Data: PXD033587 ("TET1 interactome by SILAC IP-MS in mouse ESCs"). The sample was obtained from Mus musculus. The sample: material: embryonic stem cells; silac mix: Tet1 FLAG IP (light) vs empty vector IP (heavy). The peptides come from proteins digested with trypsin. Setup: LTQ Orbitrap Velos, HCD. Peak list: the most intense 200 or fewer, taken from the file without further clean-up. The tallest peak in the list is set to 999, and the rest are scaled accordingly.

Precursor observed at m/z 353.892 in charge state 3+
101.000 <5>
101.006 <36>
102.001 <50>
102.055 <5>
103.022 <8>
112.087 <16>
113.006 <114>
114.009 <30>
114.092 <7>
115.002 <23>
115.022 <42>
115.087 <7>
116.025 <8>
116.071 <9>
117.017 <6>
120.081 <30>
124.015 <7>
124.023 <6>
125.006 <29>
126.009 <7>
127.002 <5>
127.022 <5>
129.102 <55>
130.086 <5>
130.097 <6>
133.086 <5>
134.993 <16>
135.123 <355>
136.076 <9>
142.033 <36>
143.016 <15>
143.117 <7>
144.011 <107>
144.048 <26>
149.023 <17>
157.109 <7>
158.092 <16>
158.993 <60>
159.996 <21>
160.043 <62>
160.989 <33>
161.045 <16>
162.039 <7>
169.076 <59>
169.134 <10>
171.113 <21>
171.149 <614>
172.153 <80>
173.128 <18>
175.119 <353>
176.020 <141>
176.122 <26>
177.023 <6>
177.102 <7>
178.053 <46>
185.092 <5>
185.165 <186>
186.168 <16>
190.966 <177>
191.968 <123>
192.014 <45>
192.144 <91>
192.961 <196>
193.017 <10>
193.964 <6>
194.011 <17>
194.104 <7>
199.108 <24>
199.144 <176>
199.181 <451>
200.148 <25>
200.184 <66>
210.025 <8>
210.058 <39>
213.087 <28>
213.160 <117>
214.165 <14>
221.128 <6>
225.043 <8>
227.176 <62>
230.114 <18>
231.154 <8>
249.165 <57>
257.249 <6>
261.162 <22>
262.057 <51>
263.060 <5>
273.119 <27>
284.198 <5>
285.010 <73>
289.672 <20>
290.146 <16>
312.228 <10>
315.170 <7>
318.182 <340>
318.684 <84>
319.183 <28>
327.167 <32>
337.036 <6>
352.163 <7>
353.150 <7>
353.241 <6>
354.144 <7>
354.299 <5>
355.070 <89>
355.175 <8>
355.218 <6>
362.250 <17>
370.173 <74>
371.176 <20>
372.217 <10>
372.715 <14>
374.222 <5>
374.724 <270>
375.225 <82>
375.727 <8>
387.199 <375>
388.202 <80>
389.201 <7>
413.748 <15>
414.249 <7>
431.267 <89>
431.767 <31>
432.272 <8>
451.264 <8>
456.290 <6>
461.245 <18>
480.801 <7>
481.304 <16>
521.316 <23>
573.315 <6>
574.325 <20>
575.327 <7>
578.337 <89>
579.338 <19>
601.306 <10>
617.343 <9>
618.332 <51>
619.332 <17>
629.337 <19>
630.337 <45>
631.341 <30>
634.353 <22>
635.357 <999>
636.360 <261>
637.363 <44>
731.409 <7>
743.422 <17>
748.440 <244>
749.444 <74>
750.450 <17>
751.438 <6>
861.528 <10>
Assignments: no ion series assigned
Plausible peptides: unknown
Measured neutral mass: 1058.654 Da